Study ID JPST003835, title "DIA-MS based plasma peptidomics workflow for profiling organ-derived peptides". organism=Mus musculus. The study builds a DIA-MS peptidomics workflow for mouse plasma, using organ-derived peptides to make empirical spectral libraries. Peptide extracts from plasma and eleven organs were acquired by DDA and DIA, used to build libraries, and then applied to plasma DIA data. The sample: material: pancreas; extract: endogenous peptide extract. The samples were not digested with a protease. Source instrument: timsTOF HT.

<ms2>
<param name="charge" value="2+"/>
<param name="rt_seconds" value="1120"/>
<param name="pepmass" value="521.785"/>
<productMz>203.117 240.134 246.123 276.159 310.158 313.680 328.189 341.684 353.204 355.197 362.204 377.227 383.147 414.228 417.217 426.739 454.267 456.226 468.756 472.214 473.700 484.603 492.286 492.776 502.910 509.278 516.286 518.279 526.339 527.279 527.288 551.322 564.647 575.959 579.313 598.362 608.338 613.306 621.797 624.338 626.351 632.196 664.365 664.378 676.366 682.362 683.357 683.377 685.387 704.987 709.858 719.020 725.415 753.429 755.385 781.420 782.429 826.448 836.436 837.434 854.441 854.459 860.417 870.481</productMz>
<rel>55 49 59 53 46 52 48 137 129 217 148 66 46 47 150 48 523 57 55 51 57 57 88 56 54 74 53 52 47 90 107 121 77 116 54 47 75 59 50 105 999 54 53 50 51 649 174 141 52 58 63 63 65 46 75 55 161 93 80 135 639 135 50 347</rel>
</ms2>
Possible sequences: {"ATPKEVPMVA": "99%"}
Monoisotopic mass: 1041.5529 Da
Share of listed intensity explained: 58%
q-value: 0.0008
From protein: Ribosome-binding protein 1 (Rrbp1, Q99PL5)
Organism: Mus musculus
Precursor neutral mass: 1041.555 Da
Residues whose order the peaks leave open: A1-T2, P3-E5, V9-A10
Peak labels: 417.217 = y4+; 516.286 = y5+; 870.481 = y8+; 527.279 = b5+; 626.351 = b6+; 313.680 = b6++; 362.204 = b7++; 854.441 = b8+; 426.739 = y8-H2O++; 509.278 = b5-H2O+; 608.338 = b6-H2O+; 353.204 = b7-H2O++; 836.436 = b8-H2O+; 826.448 = a8+; 355.197 = int. PKE; 454.267 = int. PKEV; 551.322 = int. PKEVP; 682.362 = int. PKEVPM